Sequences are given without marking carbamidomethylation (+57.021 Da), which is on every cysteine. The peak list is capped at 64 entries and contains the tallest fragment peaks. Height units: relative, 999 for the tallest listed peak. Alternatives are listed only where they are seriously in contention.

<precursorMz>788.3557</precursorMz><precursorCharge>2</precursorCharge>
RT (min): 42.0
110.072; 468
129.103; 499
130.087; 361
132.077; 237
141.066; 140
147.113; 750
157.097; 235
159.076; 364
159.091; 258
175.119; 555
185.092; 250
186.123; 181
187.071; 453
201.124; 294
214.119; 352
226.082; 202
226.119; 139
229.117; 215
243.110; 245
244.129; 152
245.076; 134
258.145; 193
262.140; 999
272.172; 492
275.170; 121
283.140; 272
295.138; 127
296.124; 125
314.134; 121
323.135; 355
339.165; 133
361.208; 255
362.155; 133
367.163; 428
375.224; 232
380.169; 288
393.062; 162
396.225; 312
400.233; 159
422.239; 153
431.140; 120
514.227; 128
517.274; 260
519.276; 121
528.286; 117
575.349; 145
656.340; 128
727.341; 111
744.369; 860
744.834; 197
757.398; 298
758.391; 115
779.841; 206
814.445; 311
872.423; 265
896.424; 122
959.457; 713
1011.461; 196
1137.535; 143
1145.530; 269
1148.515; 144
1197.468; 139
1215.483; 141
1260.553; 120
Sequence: SPENHDEFTSAVDK (prob. 99%)
Modifications: none
Elemental formula: C66H98N18O27
Theoretical neutral mass: 1574.6849 Da
Precursor error: +7.6 ppm
Explained intensity: 34%
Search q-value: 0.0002
Protein: DUF4091 domain-containing protein (CELE_F31E8.5, Q19938)
Protein positions: 164-177
Taxon: Caenorhabditis elegans
Neutral mass: 1574.697 Da
Explained peaks: y1 = 147.113; y2 = 262.140; y3 = 361.208; y5 = 519.276; y8 = 896.424; y9 = 1011.461; y10 = 1148.515; y13^2+ = 744.834; b2 = 185.092; b3 = 314.134; b11 = 1215.483; y1-H2O = 129.103; y1-NH3 = 130.087; y2-H2O = 244.129; b3-H2O = 296.124; b11-H2O = 1197.468; a2 = 157.097; precursor-NH3^2+ = 779.841; int(SAV) = 258.145; immonium H = 110.072

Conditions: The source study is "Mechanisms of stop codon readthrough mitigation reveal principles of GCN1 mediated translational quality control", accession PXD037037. The study covers Caenorhabditis elegans and Homo sapiens. Digestion enzyme: trypsin. Fragmentation by HCD; spectra measured on Q Exactive HF.